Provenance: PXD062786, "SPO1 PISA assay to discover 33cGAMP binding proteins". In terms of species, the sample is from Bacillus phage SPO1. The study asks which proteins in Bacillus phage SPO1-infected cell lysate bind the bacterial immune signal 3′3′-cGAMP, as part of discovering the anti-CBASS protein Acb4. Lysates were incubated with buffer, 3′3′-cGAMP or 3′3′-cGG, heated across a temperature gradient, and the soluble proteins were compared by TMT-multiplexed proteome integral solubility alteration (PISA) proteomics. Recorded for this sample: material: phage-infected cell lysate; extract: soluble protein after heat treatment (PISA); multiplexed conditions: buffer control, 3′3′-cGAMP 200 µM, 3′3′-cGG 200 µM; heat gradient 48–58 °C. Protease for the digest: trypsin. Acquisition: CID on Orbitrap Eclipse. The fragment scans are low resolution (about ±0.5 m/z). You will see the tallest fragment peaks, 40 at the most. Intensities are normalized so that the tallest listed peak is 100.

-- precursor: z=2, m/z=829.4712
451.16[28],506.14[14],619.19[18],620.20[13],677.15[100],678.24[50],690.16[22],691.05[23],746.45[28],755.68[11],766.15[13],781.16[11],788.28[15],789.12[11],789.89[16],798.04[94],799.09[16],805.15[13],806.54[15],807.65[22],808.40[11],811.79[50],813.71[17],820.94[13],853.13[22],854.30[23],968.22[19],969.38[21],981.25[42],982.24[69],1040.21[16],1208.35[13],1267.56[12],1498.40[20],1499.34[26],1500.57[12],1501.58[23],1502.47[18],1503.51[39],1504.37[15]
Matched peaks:
- 451.16: y_1 +K(tmtpro)
- 677.15: y_3 +PE
- 805.15: y_4 +Q
- 968.22: y_5 +Y
- 506.14: b_2 +(tmtpro)-SN
- 619.19: b_3 +L
- 690.16: b_4 +A
- 853.13: b_5 +Y
- 981.25: b_6 +Q
- 788.28: y_4-NH3
- 678.24: y_3 isotope
Leading candidate: (tmtpro)-SNLAYQPEK(tmtpro) - 99%
Modified residues: a TMTpro tag on the N-terminus and a TMTpro tag on K9; Elemental formula: C62[13C]14H122N14[15N]4O22; Error: -3.2 ppm; Intensity explained: 34%; Cleavages seen: 6 of 8; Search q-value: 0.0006; Residues whose order the peaks leave open: S1-N2, P7-E8